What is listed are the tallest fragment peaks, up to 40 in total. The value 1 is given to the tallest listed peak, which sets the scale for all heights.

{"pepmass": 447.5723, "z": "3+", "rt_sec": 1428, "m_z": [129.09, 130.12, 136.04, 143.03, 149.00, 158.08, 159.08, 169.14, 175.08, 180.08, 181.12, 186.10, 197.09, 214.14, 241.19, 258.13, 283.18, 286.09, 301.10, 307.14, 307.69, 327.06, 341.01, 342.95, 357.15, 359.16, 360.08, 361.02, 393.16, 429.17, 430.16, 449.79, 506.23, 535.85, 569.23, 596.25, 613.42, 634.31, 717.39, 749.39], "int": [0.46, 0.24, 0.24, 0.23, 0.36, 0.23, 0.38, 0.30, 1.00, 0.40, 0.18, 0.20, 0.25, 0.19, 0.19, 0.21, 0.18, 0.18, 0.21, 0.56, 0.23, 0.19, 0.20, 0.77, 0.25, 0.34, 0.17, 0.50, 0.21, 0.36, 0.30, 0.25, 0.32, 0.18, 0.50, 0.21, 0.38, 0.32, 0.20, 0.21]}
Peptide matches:
  AAQGDITAPGGARR [confident]
Monoisotopic mass: 1339.6957 Da
Bonds covered: 8 of 13
Measured neutral mass: 1339.695 Da
Order taken from the database: G4-D5, P9-A12
Peaks accounted for: 143.03 b2; 158.08 y1-NH3; 175.08 y1; 307.14 y6 2+; 342.95 y7 2+; 393.16 y8 2+; 449.79 y9 2+; 506.23 b12 2+; 535.85 y11 2+; 596.25 y6-NH3; 613.42 y6

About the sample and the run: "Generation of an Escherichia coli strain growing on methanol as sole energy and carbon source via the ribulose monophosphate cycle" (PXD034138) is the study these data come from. The sample was sourced from Escherichia coli. Experimental condition: material: cells. Digest: trypsin. Acquisition was done on Orbitrap Fusion Lumos. Fragment m/z values are accurate only to about 0.5.